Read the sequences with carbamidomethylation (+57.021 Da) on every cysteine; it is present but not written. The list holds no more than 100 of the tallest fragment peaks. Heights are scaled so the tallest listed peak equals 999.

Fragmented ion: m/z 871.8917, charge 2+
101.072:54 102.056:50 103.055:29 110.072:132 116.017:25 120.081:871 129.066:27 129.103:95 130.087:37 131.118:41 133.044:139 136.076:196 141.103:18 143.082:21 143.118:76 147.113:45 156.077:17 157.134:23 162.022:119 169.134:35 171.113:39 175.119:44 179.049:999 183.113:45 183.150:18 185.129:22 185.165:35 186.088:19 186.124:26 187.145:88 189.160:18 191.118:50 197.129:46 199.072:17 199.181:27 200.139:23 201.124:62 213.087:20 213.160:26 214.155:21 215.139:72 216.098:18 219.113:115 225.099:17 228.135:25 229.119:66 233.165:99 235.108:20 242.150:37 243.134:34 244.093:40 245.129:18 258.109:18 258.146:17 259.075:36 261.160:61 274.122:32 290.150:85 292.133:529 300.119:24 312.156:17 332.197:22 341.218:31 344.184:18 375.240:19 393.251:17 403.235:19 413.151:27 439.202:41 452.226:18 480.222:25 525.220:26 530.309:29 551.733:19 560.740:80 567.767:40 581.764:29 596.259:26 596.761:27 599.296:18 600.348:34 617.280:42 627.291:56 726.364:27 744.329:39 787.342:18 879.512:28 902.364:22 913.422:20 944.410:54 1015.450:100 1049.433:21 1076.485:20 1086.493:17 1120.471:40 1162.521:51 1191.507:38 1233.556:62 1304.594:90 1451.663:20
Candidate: IDYGTGHEAAFAAFLC
Probability correct: 0.90
Elemental formula: C79H111N19O24S
Calculated mass: 1741.7770 Da
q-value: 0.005
From protein: Serine/threonine-protein phosphatase 2A activator (PTPA, Q15257)
Position in protein: 184-199
Neutral mass: 1741.769 Da
Specificity: one end was not made by the enzyme
Residues whose order the peaks leave open: I1-D2, Y3-H7, E8-A9
Peaks accounted for: immonium E at 102.056, immonium H at 110.072, immonium F at 120.081, immonium C(cam) at 133.044, immonium Y at 136.076, internal AA at 143.082, y1 at 179.049, internal AF-CO at 191.118, a2 at 201.124, internal GTG at 216.098, internal AF at 219.113, b2 at 229.119, internal FL-CO at 233.165, internal FL at 261.160, y2-H2O at 274.122, internal AAF at 290.150, y2 at 292.133, internal AFL at 332.197, internal AAFL at 403.235, y3 at 439.202, b11(2+) at 581.764, b12(2+) at 617.280, b7 at 744.329, b9 at 944.410, b10 at 1015.450, b11 at 1162.521, b12 at 1233.556, b13 at 1304.594, b14 at 1451.663

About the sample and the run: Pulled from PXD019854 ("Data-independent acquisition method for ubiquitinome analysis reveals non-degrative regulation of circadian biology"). Organism(s): Homo sapiens. Experimental condition: strain: U2OS; material: cells; treatment: MG132 (proteasome inhibitor); dose: 10 µM; time: 4 h; medium: DMEM with 10% fetal bovine serum; extract: diGly (K-ε-GG) antibody enrichment; fraction: pool P1. The digest was prepared with trypsin. Recorded with HCD fragmentation (instrument: Q Exactive).